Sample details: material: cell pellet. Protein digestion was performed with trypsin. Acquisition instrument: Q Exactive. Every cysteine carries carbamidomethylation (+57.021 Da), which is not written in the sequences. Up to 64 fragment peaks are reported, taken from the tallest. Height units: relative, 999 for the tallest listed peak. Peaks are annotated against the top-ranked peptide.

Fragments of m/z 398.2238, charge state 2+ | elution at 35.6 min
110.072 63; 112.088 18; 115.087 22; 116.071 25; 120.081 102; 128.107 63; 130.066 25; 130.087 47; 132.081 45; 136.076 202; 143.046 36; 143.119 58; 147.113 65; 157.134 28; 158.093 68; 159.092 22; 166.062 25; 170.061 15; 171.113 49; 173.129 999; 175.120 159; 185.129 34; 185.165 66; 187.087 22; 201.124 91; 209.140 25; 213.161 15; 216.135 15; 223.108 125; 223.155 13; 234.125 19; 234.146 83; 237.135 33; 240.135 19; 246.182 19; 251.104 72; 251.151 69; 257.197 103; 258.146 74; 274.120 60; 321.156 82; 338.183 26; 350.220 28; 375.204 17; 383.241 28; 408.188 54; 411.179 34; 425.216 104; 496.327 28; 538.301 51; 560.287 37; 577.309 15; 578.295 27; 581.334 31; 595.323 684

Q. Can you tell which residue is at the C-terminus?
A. R, that is, arginine.

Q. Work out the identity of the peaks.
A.
y1 +R	175.120
y2 +Y	338.183
y3 +S	425.216
y4 +L	538.301
y5 +G	595.323
b2 +SL	201.124
b3 +G	258.146
y1-NH3	158.093
y2-NH3	321.156
y3-NH3	408.188
y5-H2O	577.309
y5-NH3	578.295
b3-H2O	240.135
a2	173.129
internal-LG-CO	143.119
internal-LG	171.113
internal-SY-CO	223.108
internal-SY	251.104
Imm-R-NH3	112.088
Imm-Y	136.076

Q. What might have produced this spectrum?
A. SLGLSYR
Probability: 99%

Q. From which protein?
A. Putative glutamine transport system permease protein GlnP (FUT82_03685, A0A0B7GWK8, Treponema phagedenis), residues 136 to 142.

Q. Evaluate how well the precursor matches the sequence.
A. Calc. m/z 398.2216, error +5.5 ppm.

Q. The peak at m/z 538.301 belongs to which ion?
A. m/z 538.301: y4, the last 4 residues (LSYR), charge 1+.